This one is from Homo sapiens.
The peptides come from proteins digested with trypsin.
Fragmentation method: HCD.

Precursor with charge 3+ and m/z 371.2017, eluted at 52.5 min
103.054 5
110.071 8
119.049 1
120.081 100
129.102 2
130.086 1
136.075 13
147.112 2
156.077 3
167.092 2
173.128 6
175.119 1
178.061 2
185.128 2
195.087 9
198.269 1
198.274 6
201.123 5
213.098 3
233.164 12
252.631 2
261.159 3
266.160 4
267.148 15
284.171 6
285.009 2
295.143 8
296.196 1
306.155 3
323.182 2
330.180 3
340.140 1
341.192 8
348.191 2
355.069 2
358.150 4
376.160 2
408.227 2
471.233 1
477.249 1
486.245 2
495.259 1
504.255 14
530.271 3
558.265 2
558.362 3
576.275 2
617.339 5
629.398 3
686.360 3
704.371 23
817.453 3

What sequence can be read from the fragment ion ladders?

Charge 3+ and m/z 371.2017 put the neutral mass of the precursor at 1110.583 Da.

y ladder from the C-terminus, baseline water + proton = 19.018:
y1 147.112: +128.094 = K
y2 284.171: +137.059 = H
y3 341.192: +57.021 = G
y4 504.255: +163.063 = Y
y5 617.339: +113.084 = L/I
y6 704.371: +87.032 = S
y7 817.453: +113.082 = L/I
Subtract the last y ion from the whole peptide (MH+): 294.14 = perhaps F + F

b ions read from the N-terminal end; the starting point is a proton (1.007):
b2 295.143: +294.136 = perhaps F + F
b3 408.227: +113.084 = L/I
b4 495.259: +87.032 = S

These singly charged ions give only part of the sequence: {294.136}LSLYGHK. I and L are not distinguished.

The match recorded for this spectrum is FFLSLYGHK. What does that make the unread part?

294.136: FF, 294.137 by calculation
Whole peptide: calculated 1110.586 Da, measured 1110.583.

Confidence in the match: firm, 99%
Marked peaks: imm. F = 120.081, y6 = 704.371, a2 = 267.148, y4 = 504.255, imm. Y = 136.075, internal-FL-CO = 233.164, internal-GH = 195.087, y3 = 341.192, b2 = 295.143, imm. H = 110.071, internal-LS-CO = 173.128, y2 = 284.171, y5 = 617.339, internal-LS = 201.123, internal-YGH = 358.150, y2-H2O = 266.160, internal-FLS-H2O = 330.180, internal-FL = 261.159, y7 = 817.453, y6-H2O = 686.360, internal-GH-CO = 167.092, internal-FLS = 348.191, y4++ = 252.631, y1 = 147.112, y1-H2O = 129.102, y4-H2O = 486.245, y3-H2O = 323.182, b3 = 408.227, b4-H2O = 477.249, y1-NH3 = 130.086, internal-LYGH = 471.233, b4 = 495.259